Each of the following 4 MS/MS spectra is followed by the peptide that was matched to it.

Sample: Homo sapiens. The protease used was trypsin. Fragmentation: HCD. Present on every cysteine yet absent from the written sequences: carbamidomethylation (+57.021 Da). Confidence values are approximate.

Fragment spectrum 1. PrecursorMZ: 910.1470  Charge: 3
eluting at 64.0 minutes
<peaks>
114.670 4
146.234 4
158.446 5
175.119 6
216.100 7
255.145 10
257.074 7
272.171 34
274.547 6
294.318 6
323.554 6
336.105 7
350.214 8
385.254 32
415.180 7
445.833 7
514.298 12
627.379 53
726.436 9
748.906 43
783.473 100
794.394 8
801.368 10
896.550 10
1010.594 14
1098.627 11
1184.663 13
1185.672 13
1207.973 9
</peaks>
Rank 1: LSWTWGSLTLSPSQSSNLGVLELPR
Conf.: high, 90%
Marked peaks:
* 175.119 = y1
* 255.145 = y2-NH3
* 272.171 = y2
* 385.254 = y3
* 514.298 = y4
* 627.379 = y5
* 748.906 = y14++
* 783.473 = y7
* 896.550 = y8
* 1010.594 = y9
* 1184.663 = y11
* 1185.672 = y11 isotope

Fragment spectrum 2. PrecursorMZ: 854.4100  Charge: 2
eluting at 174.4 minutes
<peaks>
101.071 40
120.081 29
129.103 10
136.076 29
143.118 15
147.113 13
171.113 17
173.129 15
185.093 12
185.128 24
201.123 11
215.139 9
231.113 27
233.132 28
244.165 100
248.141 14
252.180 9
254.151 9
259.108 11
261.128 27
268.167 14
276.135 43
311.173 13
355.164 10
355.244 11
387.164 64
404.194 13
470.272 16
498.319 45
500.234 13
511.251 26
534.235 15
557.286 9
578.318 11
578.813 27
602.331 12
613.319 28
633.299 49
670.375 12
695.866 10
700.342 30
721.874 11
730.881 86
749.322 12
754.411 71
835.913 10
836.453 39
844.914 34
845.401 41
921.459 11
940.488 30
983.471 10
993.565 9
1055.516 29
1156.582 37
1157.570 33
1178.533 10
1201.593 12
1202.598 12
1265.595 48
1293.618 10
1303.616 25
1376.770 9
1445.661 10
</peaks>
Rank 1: QFQFTDWPEQGVPK with an M+1 precursor
Conf.: high, 90%
Marked peaks:
* 101.071 = a1
* 120.081 = immonium F
* 129.103 = y1-H2O
* 147.113 = y1
* 244.165 = y2
* 248.141 = a2
* 254.151 = int. GVP
* 259.108 = b2-NH3
* 276.135 = b2
* 355.164 = int. PEQ
* 387.164 = b3-NH3
* 404.194 = b3
* 511.251 = int. PEQGV
* 534.235 = b4-NH3
* 749.322 = b6-H2O
* 754.411 = y7
* 844.914 = parent-H2O++
* 845.401 = parent-NH3++
* 940.488 = y8
* 1055.516 = y9
* 1445.661 = b12-H2O

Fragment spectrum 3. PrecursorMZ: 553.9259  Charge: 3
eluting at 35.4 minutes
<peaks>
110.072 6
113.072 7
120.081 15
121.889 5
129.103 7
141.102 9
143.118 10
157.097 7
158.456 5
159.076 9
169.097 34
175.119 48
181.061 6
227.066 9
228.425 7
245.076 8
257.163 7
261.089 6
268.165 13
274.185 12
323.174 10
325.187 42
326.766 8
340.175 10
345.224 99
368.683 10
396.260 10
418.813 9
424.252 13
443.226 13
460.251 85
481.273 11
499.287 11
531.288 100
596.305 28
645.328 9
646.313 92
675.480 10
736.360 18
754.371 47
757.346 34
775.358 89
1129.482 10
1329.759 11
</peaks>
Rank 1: PAVGVGDTGMEDAN[Deamidated]AVR
Conf.: very high, 99%
Marked peaks:
* 129.103 = int. VG-CO
* 141.102 = a2
* 157.097 = int. VG
* 159.076 = int. TG
* 169.097 = b2
* 175.119 = y1
* 227.066 = int. ED-H2O
* 245.076 = int. ED
* 257.163 = y2-NH3
* 261.089 = int. ME
* 268.165 = b3
* 274.185 = y2
* 325.187 = b4
* 345.224 = y3
* 396.260 = a5
* 424.252 = b5
* 443.226 = y4-NH3
* 460.251 = y4
* 481.273 = b6
* 531.288 = y5
* 596.305 = b7
* 646.313 = y6
* 736.360 = b9-H2O
* 754.371 = b9
* 757.346 = y7-H2O
* 775.358 = y7
* 1129.482 = b12

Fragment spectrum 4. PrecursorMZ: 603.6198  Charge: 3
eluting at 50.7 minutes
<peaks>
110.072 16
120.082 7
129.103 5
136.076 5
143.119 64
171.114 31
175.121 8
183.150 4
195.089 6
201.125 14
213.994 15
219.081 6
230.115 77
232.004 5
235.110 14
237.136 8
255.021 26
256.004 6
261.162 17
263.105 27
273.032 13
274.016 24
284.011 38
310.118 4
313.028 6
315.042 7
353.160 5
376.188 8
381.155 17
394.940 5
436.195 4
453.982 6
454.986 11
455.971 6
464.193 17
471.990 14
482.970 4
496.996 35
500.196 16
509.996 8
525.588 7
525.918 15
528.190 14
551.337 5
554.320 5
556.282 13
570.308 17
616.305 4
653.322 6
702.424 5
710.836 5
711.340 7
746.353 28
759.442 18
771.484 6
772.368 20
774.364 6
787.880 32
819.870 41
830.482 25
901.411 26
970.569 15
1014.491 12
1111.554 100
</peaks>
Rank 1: AVM[Oxidation]ADGHPLESDTFFR
Conf.: very high, 99%
Marked peaks:
* 110.072 = immonium H
* 120.082 = immonium F
* 143.119 = a2
* 171.114 = b2
* 175.121 = y1
* 310.118 = int. DGH
* 381.155 = int. ADGH
* 556.282 = y9++
* 570.308 = y4
* 616.305 = y10-NH3++
* 653.322 = y11++
* 710.836 = y12++
* 711.340 = y12++ isotope
* 746.353 = y13++
* 772.368 = y6
* 819.870 = y14++
* 901.411 = y7
* 1014.491 = y8
* 1111.554 = y9